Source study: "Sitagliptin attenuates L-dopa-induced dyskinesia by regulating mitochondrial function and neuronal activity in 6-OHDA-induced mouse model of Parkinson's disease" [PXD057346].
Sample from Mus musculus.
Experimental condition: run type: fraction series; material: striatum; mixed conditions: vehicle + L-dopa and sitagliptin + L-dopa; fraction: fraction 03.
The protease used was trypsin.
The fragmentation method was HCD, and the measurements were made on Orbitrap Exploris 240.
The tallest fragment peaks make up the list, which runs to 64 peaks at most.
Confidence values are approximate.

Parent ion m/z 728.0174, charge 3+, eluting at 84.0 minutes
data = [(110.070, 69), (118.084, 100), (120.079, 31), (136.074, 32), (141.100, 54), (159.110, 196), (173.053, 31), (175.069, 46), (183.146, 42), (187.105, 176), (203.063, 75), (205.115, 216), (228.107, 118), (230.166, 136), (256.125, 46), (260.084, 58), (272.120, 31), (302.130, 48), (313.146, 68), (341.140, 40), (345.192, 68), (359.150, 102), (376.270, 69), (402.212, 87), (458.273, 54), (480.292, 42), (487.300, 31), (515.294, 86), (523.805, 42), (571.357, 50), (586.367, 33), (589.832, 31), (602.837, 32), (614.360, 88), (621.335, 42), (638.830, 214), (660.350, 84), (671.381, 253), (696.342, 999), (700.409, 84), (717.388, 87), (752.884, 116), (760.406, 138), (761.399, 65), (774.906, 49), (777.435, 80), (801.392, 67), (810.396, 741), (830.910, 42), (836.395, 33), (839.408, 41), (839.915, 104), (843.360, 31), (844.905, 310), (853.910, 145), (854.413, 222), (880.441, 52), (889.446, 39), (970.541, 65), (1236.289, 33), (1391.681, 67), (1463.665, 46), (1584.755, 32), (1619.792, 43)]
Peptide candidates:
  [TMT6plex]-DLYRPLSSDDLDSVGDSV, probability 0.99
Share of listed intensity explained: 66%; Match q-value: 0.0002; Protein: Isoform 2 of Serine/threonine-protein kinase DCLK1 (Dclk1, Q9JLM8-2); Location: 346-363
Fragment matches: 118.084 y1 | 136.074 immonium Y | 173.053 internal-GD | 175.069 internal-SS | 187.105 y2-H2O | 203.063 internal-SD | 205.115 y2 | 230.166 intact tag | 260.084 internal-GDS | 272.120 internal-VGD | 302.130 y3-H2O | 345.192 b1 | 359.150 y4-H2O | 458.273 b2 | 621.335 b3 | 638.830 b9^2+ | 696.342 b10^2+ | 752.884 b11^2+ | 760.406 b4-NH3 | 777.435 b4 | 801.392 b12-H2O^2+ | 810.396 b12^2+ | 844.905 b13-H2O^2+ | 853.910 b13^2+ | 854.413 b13^2+ isotope | 970.541 b6-NH3 | 1391.681 b10 | 1619.792 b12